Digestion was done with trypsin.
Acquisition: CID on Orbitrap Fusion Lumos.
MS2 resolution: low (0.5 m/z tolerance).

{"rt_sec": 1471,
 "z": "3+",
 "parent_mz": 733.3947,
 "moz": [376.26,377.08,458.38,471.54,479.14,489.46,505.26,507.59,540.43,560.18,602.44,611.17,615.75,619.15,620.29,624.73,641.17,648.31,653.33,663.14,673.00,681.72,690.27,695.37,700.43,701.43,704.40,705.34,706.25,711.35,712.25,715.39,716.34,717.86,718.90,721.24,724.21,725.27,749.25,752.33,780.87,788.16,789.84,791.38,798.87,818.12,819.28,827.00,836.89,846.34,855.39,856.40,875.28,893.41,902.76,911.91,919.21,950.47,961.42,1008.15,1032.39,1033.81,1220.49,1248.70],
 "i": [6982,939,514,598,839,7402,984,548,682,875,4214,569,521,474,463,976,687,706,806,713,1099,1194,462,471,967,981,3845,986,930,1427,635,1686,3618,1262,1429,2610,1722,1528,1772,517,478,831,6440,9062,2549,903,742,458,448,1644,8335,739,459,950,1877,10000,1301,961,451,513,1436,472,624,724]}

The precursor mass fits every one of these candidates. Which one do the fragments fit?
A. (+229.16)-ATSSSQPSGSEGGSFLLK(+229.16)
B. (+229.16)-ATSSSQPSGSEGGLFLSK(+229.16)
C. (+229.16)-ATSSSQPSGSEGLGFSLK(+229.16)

Choice A, (+229.16)-ATSSSQPSGSEGGSFLLK(+229.16).

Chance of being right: 99%
Fragment ions: {"y1": 376.26, "y2": 489.46, "y3": 602.44, "y4": 749.25, "y6": 893.41, "y7": 950.47, "y8++": 540.43, "y12++": 704.40, "b5": 663.14, "b6": 791.38, "b9": 1032.39, "b10++": 560.18, "b11": 1248.70, "b11++": 624.73, "b12++": 653.33, "b13++": 681.72, "b15++": 798.87, "b17++": 911.91, "y12-H2O++": 695.37, "b11-H2O++": 615.75, "b13-H2O++": 673.00, "b14-H2O++": 716.34, "b15-H2O++": 789.84, "b16-H2O++ or y15-H2O++": 846.34, "y15++ or b16++": 855.39, "y1 13C": 377.08}